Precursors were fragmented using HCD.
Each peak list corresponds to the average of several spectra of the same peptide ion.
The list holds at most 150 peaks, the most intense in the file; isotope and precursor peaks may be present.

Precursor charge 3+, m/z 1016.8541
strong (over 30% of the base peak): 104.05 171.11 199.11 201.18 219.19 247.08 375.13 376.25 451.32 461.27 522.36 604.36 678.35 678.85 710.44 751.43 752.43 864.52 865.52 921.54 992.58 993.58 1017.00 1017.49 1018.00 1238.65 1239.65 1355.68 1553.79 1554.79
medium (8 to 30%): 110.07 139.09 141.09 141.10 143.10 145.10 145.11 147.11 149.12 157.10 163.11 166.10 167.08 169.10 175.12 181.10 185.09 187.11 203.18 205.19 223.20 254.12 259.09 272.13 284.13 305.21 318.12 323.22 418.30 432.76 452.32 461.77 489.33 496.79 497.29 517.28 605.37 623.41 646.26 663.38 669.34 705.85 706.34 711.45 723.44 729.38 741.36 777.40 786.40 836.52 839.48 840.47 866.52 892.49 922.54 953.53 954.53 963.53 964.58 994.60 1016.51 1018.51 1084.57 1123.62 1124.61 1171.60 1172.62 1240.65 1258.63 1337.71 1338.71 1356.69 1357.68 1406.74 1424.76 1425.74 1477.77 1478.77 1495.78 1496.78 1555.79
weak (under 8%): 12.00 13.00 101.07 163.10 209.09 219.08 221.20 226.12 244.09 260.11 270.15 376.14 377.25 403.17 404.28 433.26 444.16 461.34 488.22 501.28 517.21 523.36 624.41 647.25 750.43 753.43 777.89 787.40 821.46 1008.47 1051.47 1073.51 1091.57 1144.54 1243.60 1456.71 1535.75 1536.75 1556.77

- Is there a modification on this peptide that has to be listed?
  Modified: yes (an iTRAQ 8-plex tag on the N-terminus and an iTRAQ 8-plex tag on K24).

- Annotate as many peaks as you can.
  604.36 b3
751.43 b4
864.52 b5
992.58 b7
451.32 y1
1238.65 b9
921.54 b6
678.35 y10^2+
104.05 imm(M)
376.25 b1
1553.79 y12
710.44 y4
1239.65 b9 13C
1355.68 y10
171.11 int. IG
993.58 b7 13C
247.08 int. MD
522.36 y2
678.85 y10^2+ 13C
865.52 b5 13C
1554.79 y12 13C
199.11 int. PT
752.43 b4 13C
375.13 int. MNE
953.53 y6
489.33 b2
623.41 y3
1356.69 y10 13C
922.54 b6 13C
605.37 b3 13C
1123.62 b8
187.11 int. VS
254.12 int. PSS-H2O
305.21 whole tag
1337.71 b10
839.48 y5
169.10 int. AP
185.09 int. PS
272.13 int. PSS
157.10 int. PS-CO
723.44 a4
1406.74 b11-H2O
181.10 int. PT-H2O
1240.65 b9 13C2
1477.77 b12-H2O
1424.76 b11
141.10 int. AP-CO
1338.71 b10 13C
1084.57 y7
1555.79 y12 13C2
711.45 y4 13C
1495.78 b12
1478.77 b12-H2O 13C
318.12 int. AMD
994.60 b7 13C2
1425.74 b11 13C
1171.60 y8
1357.68 y10 13C2
1124.61 b8 13C
1496.78 b12 13C
954.53 y6 13C
1258.63 y9
167.08 int. PS-H2O
964.58 a7
452.32 y1 13C
777.40 y12^2+
646.26 int. PSSMNE
1172.62 y8 13C
669.34 y10-H2O^2+
836.52 a5
866.52 b5 13C2
840.47 y5 13C
1536.75 y12-NH3
523.36 y2 13C
624.41 y3 13C
777.89 y12^2+ 13C
244.09 int. NE
270.15 int. APT
517.21 int. PSSMN
260.11 int. GAM
753.43 b4 13C2
219.08 int. SM
821.46 y5-H2O
647.25 int. PSSMNE 13C
1456.71 y11
376.14 int. MNE 13C
377.25 b1 13C
461.34 a2
403.17 int. PSSM

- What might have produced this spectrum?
  (itraq8)-ALDFIGAMDVSAPTPSSMNESTAK(itraq8) (prob. 0.99)

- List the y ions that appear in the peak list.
  y1, y2, y3, y4, y5, y6, y7, y8, y9, y10, y11 and y12.

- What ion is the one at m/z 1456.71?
  The identity of the m/z 1456.71 peak is y11: the last 11 residues (TPSSMNESTAK), charge 1+.

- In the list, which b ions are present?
  b1, b2, b3, b4, b5, b6, b7, b8, b9, b10, b11 and b12.

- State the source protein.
  Uncharacterized protein YoaC (yoaC, P64490), residues 8 to 31.